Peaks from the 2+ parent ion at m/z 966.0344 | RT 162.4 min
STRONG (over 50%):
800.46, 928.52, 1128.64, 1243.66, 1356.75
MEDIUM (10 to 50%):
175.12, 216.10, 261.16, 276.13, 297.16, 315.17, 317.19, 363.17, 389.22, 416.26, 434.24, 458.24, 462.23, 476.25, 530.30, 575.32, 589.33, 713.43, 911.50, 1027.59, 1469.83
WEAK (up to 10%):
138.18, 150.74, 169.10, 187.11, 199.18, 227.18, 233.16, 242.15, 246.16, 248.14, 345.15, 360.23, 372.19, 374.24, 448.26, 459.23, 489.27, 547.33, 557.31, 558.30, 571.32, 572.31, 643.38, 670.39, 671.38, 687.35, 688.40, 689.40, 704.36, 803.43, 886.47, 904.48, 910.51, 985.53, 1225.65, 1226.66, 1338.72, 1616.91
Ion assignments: y1 +R at 175.12, y2 +A at 246.16, y3 +A at 317.19, y4 +V at 416.26, y7 +PTV at 713.43, y8 +S at 800.46, y9 +Q at 928.52, y10 +V at 1027.59, y11 +T at 1128.64, y12 +D at 1243.66, y13 +L at 1356.75, y14 +L at 1469.83, y15 +F at 1616.91, b2 +VS at 187.11, b3 +Q at 315.17, b4 +F at 462.23, b5 +L at 575.32, b6 +L at 688.40, b7 +D at 803.43, b8 +T at 904.48, y9-H2O at 910.51, y9-NH3 at 911.50, y12-H2O at 1225.65, y13-H2O at 1338.72, b2-H2O at 169.10, b3-H2O at 297.16, b5-H2O at 557.31, b5-NH3 at 558.30, b6-H2O at 670.39, b6-NH3 at 671.38, b8-H2O at 886.47, b9-H2O at 985.53, a4 at 434.24, a5 at 547.33, int LL-CO at 199.18, int SQ at 216.10, int LL at 227.18, int FL-CO at 233.16, int VAA at 242.15, int QF-CO at 248.14, int FL at 261.16, int QF at 276.13, int SQF-H2O at 345.15, int SQF at 363.17, int FLL at 374.24, int QFL at 389.22, int SQFL at 476.25, int FLLD at 489.27, y12-H2O isotope at 1226.66
Peptide: VSQFLLDTVQSPTVVAAR [almost certain]
Precursor mass error: +1.0 ppm
Cleavages seen: 14 of 17
Observed mass: 1930.054 Da

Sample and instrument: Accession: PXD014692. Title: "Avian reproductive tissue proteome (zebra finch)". This one is from Taeniopygia guttata. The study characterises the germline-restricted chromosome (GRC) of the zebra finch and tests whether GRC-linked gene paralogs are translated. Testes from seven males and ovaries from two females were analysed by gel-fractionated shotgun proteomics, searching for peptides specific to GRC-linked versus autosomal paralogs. The sample: run type: fraction series; extract: RIPA buffer protein extract, SDS-PAGE in-gel tryptic digest. Proteolysis was carried out with trypsin. Instrument and fragmentation method: Q Exactive, HCD.